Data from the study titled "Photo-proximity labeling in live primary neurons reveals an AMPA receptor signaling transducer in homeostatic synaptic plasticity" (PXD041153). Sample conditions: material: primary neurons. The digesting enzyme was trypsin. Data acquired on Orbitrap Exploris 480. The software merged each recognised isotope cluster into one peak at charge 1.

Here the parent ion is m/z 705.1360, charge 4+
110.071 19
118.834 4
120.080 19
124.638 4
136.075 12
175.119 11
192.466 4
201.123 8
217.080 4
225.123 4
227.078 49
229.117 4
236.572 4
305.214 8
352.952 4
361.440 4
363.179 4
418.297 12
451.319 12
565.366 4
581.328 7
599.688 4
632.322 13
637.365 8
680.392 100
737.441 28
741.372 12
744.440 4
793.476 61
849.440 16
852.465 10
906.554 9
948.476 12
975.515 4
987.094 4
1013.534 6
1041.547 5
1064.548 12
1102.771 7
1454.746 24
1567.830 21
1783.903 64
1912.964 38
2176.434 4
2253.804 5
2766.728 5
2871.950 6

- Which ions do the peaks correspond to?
  175.119 [y1+], 737.441 [y6+], 852.465 [y7+], 1064.548 [y9+], 1454.746 [y12+], 1567.830 [y13+], 1783.903 [y15+], 418.297 [b1+], 565.366 [b2+], 680.392 [b3+], 793.476 [b4+], 906.554 [b5+], 201.123 [int DL-CO], 217.080 [int SE], 229.117 [int DL], 110.071 [imm. H], 120.080 [imm. F], 136.075 [imm. Y], 305.214 [intact tag]

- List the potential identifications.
  - [+304.2071]-LFDLIQSELYARPDDVHVNIR (very high)

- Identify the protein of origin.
  E3 SUMO-protein ligase RanBP2 (Ranbp2, A0A8I5YC36), residues 150 to 170; the same sequence is also encoded elsewhere (other genes: 1).

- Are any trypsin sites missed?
  No site was missed.